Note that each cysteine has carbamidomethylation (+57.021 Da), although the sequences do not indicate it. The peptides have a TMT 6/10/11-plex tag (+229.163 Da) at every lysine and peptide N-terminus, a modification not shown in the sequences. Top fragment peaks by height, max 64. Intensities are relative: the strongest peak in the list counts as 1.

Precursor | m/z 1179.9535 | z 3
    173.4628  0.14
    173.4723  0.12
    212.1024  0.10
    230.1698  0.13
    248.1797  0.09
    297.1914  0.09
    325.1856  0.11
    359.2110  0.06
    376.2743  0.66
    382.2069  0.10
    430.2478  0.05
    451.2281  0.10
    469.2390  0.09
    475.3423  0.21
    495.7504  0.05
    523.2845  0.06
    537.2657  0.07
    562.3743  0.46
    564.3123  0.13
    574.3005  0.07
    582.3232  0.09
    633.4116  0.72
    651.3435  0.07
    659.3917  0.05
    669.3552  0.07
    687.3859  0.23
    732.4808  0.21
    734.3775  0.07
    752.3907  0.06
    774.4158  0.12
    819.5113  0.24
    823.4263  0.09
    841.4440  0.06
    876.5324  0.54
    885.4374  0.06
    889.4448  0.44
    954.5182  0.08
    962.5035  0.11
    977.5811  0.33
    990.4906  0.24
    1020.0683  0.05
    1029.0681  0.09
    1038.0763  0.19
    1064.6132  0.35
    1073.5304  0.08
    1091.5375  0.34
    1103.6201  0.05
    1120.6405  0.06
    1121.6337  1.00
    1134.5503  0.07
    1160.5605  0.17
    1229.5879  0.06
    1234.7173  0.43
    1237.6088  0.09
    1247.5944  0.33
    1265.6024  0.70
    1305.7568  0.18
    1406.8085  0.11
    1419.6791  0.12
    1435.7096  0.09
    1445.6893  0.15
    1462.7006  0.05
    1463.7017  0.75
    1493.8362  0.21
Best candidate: EASGLSDTTSSPTPGGLGSLSTALGSTGSVASVK (99%)
Formula: C143[13C]8H255N37[15N]2O57; Monoisotopic mass: 3536.8463 Da; Precursor mass error: -2.2 ppm; Protein: NIPSNAP domain-containing protein (CTHT_0010700, G0S0N9); Location: 70-103; Taxon: Chaetomium thermophilum; Observed mass: 3536.839 Da; Order not fixed by the main ion series: S3-G4, P12-T13, P14-L20
What each peak is: 376.27 is y1, 475.34 is y2, 562.37 is y3, 633.41 is y4, 732.48 is y5, 819.51 is y6, 876.53 is y7, 977.58 is y8, 1064.61 is y9, 1121.63 is y10, 1234.72 is y11, 1305.76 is y12, 1406.81 is y13, 1493.84 is y14, 1038.08 is y21++, 359.21 is b1, 430.25 is b2, 574.30 is b4, 687.39 is b5, 774.42 is b6, 889.44 is b7, 990.49 is b8, 1091.54 is b9, 1265.60 is b11, 1463.70 is b13, 1103.62 is y10-H2O, 1029.07 is y21-H2O++, 1073.53 is b9-H2O, 1160.56 is b10-H2O, 1247.59 is b11-H2O, 1445.69 is b13-H2O, 659.39 is a5, 1237.61 is a11, 1435.71 is a13, 212.10 is int(PGG), 325.19 is int(PGGL), 382.21 is int(PGGLG), 469.24 is int(PGGLGS), 523.28 is int(PTPGGL), 230.17 is cleaved tag

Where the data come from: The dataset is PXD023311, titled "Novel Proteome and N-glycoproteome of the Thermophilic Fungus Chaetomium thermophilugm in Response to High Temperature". The sample originates from Thermochaetoides thermophila. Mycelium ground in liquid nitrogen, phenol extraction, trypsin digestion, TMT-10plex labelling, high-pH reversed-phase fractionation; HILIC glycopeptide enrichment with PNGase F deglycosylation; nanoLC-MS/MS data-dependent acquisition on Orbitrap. The sample: strain: CGMCC 3.17990; material: mycelium; medium: CCM medium; time: 3 days growth; temperature: 30, 50 and 55 °C mixed in one TMT set; fraction: 8. The proteins had been digested by trypsin. Mass spectrometer Q Exactive Plus, fragmentation HCD.